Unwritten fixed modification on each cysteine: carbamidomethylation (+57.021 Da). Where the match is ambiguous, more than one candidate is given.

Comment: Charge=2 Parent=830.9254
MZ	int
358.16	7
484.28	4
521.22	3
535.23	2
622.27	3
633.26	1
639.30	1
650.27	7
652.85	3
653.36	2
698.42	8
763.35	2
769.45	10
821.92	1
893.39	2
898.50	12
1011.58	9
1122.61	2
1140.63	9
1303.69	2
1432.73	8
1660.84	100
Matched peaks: 484.28: y4, 698.42: y5, 769.45: y6, 898.50: y7, 1011.58: y8, 1140.63: y9, 1303.69: y10, 1432.73: y11, 358.16: b3, 521.22: b4, 650.27: b5, 763.35: b6, 1122.61: y9-H2O, 622.27: a5, 821.92: prec-H2O++, 1660.84: prec
Shortlist:
* DLEYELEAK[hydroxyisobutyryl]SHLK, probability 90%
Formula: C74H117N17O26
Theoretical neutral mass: 1659.8356 Da
Precursor error: +0.4 ppm
Matched intensity: 95%
Bond coverage: 8 of 12
Protein match: Cingulin-like protein 1 (Cgnl1, Q6AW69)
Position in protein: 1040-1052
Precursor neutral mass: 1659.836 Da
Residues the ladder does not order: D1-L2, S10-K13

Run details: Taxon: Mus musculus. Sample details: material: kidney. The digestion used trypsin. The instrument used was timsTOF Pro. The peak lists were processed by MaxQuant, which moves fragments of known charge to their 1+ m/z.